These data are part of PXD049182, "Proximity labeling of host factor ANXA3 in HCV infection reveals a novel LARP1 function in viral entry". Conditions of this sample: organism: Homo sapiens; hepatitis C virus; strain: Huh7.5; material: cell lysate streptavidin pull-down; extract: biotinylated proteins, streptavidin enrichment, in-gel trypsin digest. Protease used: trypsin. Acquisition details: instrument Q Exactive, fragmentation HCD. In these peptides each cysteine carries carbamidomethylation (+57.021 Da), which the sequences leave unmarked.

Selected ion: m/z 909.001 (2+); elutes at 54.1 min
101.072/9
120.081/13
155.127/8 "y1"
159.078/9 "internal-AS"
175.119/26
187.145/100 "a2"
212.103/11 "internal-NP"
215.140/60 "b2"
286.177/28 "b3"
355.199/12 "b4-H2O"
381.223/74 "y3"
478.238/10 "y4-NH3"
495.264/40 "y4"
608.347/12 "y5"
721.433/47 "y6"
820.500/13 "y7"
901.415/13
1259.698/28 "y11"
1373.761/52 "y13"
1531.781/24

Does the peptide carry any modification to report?
Yes, the peptide carries a heavy SILAC label on K18.

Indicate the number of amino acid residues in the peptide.
18 residues long.

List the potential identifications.
TLASAGGPDNLVLLNPEK[+8.0142] - 0.99

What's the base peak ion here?
The ion a2 accounts for m/z 187.145: the first 2 residues (TL), charge 1+, minus CO.

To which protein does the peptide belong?
Alpha-adducin (ADD1, P35611, Homo sapiens), residues 331 to 348.